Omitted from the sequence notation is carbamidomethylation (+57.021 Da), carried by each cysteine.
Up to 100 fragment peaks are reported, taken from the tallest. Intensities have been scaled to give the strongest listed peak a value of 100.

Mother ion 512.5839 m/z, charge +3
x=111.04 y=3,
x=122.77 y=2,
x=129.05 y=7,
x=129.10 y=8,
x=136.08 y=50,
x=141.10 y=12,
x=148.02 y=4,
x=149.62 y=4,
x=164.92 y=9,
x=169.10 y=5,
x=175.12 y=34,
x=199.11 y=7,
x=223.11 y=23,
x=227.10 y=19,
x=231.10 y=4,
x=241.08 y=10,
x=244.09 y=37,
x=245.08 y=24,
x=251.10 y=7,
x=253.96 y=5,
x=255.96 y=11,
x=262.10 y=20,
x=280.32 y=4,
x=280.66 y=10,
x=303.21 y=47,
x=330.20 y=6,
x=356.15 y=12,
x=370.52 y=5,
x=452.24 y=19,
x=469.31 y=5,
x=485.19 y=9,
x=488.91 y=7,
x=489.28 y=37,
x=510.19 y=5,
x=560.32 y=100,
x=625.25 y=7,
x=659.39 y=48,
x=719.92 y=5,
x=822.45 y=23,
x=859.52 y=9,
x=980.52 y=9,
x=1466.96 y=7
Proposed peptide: APEEESAYVAGEKR
ID confidence: 0.99
Modifications: none; Formula: C65H102N18O25; Calculated monoisotopic mass: 1534.7264 Da; Precursor error: +2.3 ppm; Explained intensity: 65%; Bond coverage: 9 of 13; From protein: NSFL1 cofactor p47 (NSFL1C, Q9UNZ2); Residues: 160-173; Protein's organism: Homo sapiens; Neutral mass: 1534.730 Da
Matched peaks:
560.32,y5
136.08,immonium Y
659.39,y6
303.21,y2
489.28,y4
175.12,y1
822.45,y7
227.10,int. PE
141.10,a2
356.15,int. PEE
280.66,y5^2
485.19,int. PEEE
980.52,y9
488.91,y13^3
625.25,b6-H2O
199.11,int. PE-CO
330.20,y6^2
169.10,b2

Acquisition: Organism of origin: Homo sapiens. Fragmentation was carried out by HCD.